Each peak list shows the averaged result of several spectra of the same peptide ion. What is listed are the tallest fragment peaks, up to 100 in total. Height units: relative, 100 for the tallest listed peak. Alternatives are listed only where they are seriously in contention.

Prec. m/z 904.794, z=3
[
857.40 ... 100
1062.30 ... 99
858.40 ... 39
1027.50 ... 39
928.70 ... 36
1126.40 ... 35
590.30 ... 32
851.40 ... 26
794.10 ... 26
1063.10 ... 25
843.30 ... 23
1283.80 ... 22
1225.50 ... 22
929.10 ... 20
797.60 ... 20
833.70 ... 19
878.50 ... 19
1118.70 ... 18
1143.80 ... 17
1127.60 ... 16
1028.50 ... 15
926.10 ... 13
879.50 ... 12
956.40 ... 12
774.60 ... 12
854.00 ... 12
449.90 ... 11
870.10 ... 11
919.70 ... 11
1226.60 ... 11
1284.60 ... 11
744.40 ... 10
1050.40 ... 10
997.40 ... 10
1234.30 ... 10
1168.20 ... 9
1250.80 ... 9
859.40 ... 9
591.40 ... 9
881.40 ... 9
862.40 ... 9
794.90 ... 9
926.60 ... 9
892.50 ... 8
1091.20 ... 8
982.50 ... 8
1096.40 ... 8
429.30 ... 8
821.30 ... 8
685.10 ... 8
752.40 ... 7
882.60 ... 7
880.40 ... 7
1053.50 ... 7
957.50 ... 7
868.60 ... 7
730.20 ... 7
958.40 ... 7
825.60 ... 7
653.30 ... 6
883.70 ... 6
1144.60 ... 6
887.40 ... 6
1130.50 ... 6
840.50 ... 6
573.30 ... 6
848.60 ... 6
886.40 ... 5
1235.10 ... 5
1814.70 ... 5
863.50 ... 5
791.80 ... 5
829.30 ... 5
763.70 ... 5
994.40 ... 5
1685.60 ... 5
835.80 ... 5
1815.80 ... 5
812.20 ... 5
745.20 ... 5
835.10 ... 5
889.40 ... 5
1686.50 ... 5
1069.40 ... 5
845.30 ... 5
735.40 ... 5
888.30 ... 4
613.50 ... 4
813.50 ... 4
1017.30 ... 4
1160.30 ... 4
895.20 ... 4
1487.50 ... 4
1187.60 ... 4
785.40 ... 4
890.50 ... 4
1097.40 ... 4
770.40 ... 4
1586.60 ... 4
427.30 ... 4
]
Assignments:
m/z 857.40: b(8)
m/z 1062.30: y(19)²⁺
m/z 858.40: b(8)+i
m/z 1027.50: y(9)
m/z 928.70: y(16)²⁺
m/z 1126.40: y(10)
m/z 590.30: b(5)
m/z 794.10: b(14)²⁺
m/z 843.30: b(15)²⁺
m/z 1283.80: b(23)²⁺
m/z 1143.80: y(20)²⁺
m/z 1127.60: y(10)+i
m/z 1028.50: y(9)+i
m/z 956.40: b(17)²⁺
m/z 449.90: y(8)²⁺
m/z 744.40: b(7) or b(13)²⁺
m/z 1234.30: b(22)²⁺ or y(22)-H2O²⁺
m/z 591.40: b(5)+i
m/z 881.40: y(8)-NH3
m/z 1130.50: b(10)
m/z 573.30: b(5)-NH3
m/z 848.60: y(15)²⁺
m/z 1814.70: b(16)
m/z 791.80: y(14)²⁺
m/z 1815.80: b(16)+i
m/z 1017.30: b(9)
m/z 1586.60: b(14)
m/z 427.30: b(4)
Sequence: VQAQYPGIC[+57.0215]INNEVVEPNAEQIVK
Conf.: 0.90
Modified residues: carbamidomethylation on C9 | Chemical formula: C118H190N32O39S | Theoretical neutral mass: 2711.3589 Da | Organism: Rattus norvegicus

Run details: The sample was obtained from Rattus norvegicus. MS2 fragmentation method: CID. Fragments were measured at unit resolution, so match them within 0.5 m/z.